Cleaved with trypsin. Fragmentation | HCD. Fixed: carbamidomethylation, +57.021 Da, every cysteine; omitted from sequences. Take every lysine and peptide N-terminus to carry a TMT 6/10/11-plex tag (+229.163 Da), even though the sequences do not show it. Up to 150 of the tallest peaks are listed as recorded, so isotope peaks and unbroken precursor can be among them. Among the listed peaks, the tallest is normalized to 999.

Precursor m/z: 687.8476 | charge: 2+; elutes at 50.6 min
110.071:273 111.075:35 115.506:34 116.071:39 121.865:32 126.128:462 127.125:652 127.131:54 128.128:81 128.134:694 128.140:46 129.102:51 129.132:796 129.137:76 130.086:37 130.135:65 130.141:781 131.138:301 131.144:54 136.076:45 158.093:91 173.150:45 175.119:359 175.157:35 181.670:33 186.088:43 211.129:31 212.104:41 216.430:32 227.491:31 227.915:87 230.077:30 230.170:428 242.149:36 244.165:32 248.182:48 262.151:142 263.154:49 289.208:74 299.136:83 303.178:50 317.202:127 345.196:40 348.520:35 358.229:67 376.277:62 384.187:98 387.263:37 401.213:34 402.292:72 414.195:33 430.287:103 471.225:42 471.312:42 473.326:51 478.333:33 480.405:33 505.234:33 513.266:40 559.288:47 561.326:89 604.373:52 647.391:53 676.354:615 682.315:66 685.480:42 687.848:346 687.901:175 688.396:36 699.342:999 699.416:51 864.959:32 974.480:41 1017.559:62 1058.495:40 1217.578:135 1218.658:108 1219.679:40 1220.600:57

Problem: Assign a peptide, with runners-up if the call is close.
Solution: SLMDPNSPER - very high, 99%

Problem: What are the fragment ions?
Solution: 126.128 (tag reporter), 127.125 (tag reporter), 127.131 (tag reporter), 128.128 (tag reporter), 128.134 (tag reporter), 128.140 (tag reporter), 129.132 (tag reporter), 129.137 (tag reporter), 130.135 (tag reporter), 130.141 (tag reporter), 131.138 (tag reporter), 131.144 (tag reporter), 158.093 (y1-17), 175.119 (y1), 212.104 (int PN), 230.170 (cleaved tag), 289.208 (a1), 299.136 (int PNS), 317.202 (b1), 384.187 (y3-17), 401.213 (y3), 402.292 (a2), 430.287 (b2), 561.326 (b3), 676.354 (b4), 682.315 (y6-17), 687.848 (precursor^2), 699.342 (y6), 974.480 (b7), 1058.495 (y9)

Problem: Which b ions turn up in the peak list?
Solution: b1, b2, b3, b4 and b7.

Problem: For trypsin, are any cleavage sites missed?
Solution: Zero missed sites.

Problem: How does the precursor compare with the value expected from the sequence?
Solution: The mass error is -0.4 ppm, as the calculated m/z is 687.8479.

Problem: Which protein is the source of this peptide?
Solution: Golgi to ER traffic protein 4 homolog (GET4, Q7L5D6), residues 113 to 122.